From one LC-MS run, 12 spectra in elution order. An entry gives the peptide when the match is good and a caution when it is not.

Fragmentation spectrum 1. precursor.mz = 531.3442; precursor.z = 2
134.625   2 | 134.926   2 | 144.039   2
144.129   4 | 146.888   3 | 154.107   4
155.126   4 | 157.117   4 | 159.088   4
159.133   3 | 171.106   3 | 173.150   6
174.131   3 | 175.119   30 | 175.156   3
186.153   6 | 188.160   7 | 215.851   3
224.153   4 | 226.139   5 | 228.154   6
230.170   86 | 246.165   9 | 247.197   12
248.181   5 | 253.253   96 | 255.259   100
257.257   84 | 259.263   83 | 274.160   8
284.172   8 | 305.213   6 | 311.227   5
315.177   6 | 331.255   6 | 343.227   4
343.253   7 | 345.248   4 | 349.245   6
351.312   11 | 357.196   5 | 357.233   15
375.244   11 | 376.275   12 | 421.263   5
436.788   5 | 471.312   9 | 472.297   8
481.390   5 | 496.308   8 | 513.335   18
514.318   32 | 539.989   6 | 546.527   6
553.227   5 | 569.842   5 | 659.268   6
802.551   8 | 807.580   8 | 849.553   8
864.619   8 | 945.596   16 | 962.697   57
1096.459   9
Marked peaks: none
Putative peptide: unidentified

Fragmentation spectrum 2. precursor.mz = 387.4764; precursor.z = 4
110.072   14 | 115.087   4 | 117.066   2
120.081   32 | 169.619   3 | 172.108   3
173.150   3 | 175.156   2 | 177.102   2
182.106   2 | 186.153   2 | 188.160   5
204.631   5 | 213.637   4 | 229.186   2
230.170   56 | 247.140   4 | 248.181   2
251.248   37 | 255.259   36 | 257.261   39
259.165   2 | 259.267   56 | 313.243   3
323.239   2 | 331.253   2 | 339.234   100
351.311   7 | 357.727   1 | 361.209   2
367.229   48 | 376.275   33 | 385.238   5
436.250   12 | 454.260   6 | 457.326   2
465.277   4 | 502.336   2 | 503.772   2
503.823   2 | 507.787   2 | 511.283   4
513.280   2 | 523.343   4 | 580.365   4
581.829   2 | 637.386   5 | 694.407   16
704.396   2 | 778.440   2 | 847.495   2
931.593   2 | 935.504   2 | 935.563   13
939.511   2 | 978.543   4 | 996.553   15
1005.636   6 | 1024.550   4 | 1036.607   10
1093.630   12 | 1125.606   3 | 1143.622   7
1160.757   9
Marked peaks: none
Putative peptide: no reliable match

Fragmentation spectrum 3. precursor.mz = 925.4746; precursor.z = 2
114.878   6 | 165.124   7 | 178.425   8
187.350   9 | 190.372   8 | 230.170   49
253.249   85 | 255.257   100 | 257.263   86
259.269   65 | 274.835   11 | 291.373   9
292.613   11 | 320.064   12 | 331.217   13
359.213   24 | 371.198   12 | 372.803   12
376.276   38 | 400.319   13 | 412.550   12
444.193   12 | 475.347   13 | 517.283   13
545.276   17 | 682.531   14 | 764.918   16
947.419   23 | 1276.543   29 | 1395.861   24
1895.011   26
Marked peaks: none
Putative peptide: unknown

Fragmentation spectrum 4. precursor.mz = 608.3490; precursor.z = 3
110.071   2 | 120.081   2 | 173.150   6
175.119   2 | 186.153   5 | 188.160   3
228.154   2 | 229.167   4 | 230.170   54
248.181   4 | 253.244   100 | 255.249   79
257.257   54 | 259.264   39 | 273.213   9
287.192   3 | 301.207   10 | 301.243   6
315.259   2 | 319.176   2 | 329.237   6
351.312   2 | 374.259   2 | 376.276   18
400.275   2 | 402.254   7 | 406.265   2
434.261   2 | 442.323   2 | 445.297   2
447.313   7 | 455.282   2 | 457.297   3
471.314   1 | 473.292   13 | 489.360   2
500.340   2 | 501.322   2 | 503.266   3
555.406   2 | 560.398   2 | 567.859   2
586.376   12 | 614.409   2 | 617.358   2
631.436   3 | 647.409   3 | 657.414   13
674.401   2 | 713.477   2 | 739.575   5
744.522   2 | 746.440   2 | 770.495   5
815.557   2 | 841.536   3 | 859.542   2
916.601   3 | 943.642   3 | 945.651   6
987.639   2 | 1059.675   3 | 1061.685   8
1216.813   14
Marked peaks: none
Putative peptide: not identified
Some peaks fit a peptide that may have been co-isolated: (+229.16)-ATALALAK(+229.16) (2+), giving 376.276 (y1), 402.254 (b2), 447.313 (y2), 473.292 (b3), 560.398 (y3), 586.376 (b4), 631.436 (y4), 657.414 (b5), 744.522 (y5), 770.495 (b6), 815.557 (y6), 841.536 (b7), 916.601 (y7)

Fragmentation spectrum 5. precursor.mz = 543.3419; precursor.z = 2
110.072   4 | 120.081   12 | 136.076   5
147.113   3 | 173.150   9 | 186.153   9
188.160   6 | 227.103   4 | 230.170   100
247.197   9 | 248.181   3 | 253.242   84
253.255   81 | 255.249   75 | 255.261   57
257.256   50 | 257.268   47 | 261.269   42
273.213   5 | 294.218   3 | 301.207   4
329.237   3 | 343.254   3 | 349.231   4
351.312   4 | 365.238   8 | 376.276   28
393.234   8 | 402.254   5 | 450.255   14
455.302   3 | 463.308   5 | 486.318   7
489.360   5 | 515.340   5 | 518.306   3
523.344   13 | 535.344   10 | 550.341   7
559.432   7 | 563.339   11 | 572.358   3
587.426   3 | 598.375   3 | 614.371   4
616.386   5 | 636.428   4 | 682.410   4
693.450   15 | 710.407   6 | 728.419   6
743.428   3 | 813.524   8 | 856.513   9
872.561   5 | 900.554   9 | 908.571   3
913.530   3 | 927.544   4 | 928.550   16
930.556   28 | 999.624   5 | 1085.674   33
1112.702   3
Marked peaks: none
Putative peptide: none found

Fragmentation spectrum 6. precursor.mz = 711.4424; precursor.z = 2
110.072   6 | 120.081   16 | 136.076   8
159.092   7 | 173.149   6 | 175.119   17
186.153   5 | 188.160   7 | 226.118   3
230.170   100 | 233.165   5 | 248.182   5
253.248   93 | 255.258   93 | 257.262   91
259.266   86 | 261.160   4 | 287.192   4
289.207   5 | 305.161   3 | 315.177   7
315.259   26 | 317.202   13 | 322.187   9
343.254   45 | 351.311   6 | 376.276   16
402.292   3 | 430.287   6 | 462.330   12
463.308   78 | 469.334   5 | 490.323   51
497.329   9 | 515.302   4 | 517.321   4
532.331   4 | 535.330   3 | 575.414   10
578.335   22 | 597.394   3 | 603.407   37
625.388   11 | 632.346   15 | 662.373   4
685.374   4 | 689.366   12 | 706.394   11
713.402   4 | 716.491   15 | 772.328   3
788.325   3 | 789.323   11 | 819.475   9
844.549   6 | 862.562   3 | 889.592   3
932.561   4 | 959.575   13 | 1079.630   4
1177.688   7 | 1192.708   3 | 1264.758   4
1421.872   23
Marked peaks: 376.276 (y1), 603.407 (y3), 716.491 (y4), 932.561 (y6), 1079.630 (y7), 343.254 (b1), 490.323 (b2), 706.394 (b4), 819.475 (b5), 315.259 (a1), 462.330 (a2), 1421.872 (parent), 120.081 (F immonium), 230.170 (tag ion)
Putative peptide: (+229.16)-LFESINLK(+229.16), probability 50%

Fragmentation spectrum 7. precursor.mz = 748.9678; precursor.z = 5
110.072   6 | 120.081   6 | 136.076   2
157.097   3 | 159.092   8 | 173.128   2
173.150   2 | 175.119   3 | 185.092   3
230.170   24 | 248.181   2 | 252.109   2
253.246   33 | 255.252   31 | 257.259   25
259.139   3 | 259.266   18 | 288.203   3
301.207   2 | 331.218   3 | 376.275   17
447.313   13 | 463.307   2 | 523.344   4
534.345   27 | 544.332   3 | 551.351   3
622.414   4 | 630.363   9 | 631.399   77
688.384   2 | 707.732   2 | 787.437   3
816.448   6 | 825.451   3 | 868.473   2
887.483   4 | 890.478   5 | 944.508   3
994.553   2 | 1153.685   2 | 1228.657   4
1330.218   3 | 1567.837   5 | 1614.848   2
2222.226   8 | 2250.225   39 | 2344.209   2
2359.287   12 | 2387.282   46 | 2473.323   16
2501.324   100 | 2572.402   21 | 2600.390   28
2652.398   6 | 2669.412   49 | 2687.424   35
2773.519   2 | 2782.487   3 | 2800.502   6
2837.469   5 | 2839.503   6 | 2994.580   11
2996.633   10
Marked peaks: none
Putative peptide: no reliable match

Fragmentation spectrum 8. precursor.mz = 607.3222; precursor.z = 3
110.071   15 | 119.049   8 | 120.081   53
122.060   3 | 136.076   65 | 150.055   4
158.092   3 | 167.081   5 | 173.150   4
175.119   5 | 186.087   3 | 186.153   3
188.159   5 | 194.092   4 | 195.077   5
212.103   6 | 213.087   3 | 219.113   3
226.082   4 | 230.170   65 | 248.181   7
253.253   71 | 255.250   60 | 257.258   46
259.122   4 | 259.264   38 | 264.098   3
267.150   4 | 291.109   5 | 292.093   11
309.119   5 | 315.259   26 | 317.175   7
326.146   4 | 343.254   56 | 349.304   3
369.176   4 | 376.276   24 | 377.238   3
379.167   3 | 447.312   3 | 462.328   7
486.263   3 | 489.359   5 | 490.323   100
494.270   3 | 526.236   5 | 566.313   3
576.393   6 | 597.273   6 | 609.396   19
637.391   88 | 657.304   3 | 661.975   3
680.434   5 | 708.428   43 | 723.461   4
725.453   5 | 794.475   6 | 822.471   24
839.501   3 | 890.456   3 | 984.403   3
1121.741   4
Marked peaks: 376.276 (y1), 489.359 (y2), 576.393 (y3), 723.461 (y4), 379.167 (b1), 526.236 (b2), 597.273 (b3), 984.403 (b7), 120.081 (F immonium), 230.170 (tag ion)
Putative peptide: [+229.1629]-C[+45.9877]FASNGEIFSIK[+229.1629], probability 70%

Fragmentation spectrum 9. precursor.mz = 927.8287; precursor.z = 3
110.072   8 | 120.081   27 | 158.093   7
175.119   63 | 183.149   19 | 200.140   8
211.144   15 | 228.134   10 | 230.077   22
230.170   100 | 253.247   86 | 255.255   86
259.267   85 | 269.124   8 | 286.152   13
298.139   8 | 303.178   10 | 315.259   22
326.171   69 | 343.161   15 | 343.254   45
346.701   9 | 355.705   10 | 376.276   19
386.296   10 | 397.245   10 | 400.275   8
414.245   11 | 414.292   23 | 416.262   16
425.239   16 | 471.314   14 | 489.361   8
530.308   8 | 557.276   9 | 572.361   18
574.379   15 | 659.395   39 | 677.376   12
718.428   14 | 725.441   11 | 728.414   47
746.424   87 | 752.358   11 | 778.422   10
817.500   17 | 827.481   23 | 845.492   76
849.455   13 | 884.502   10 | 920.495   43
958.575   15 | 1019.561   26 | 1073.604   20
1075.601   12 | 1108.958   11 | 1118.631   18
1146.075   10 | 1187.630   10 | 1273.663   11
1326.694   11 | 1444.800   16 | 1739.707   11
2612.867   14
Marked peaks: none
Putative peptide: unidentified

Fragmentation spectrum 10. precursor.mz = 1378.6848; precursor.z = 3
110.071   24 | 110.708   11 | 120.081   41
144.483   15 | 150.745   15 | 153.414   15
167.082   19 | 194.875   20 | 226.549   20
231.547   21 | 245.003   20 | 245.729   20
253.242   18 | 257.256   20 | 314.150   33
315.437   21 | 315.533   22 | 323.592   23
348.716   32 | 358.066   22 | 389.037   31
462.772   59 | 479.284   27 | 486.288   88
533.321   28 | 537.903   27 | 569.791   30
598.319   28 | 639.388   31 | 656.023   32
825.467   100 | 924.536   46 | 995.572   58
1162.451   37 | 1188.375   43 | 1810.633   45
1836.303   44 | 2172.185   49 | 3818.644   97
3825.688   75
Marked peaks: none
Putative peptide: unidentified

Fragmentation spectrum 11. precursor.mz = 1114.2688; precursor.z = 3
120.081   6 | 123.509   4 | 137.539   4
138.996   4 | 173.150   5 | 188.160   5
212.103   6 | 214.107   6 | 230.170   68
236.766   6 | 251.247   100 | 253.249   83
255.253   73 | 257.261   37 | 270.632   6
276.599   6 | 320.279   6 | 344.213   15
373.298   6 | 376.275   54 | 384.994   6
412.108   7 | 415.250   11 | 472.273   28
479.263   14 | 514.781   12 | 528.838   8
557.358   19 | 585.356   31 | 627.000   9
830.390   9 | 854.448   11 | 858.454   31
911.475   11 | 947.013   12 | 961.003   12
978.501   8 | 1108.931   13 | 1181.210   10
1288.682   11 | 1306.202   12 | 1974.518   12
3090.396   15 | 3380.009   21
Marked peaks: none
Putative peptide: none found

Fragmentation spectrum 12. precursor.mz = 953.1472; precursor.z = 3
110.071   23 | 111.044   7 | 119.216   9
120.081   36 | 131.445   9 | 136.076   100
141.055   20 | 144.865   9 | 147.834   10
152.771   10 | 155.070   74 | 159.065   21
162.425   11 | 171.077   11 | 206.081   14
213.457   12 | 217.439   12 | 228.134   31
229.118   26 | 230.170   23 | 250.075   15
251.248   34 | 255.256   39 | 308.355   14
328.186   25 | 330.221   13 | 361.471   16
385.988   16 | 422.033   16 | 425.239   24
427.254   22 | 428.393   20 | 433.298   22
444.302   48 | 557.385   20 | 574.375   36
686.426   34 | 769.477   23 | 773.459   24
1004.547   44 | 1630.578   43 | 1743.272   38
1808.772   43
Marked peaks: 444.302 (b2), 557.385 (b3), 686.426 (b4), 773.459 (b5), 1004.547 (b8), 228.134 (y2-H2O), 229.118 (y2-NH3), 120.081 (F immonium), 136.076 (Y immonium), 230.170 (tag ion)
Putative peptide: (+229.16)-TLLESGSSYTYFGNLIDYIMNQV, probability 60%

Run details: Sample from Lathyrus oleraceus subsp. oleraceus. Recorded for this sample: material: seed protein isolate. Proteins were cut into peptides with trypsin. What were the spectra measured on? Q Exactive.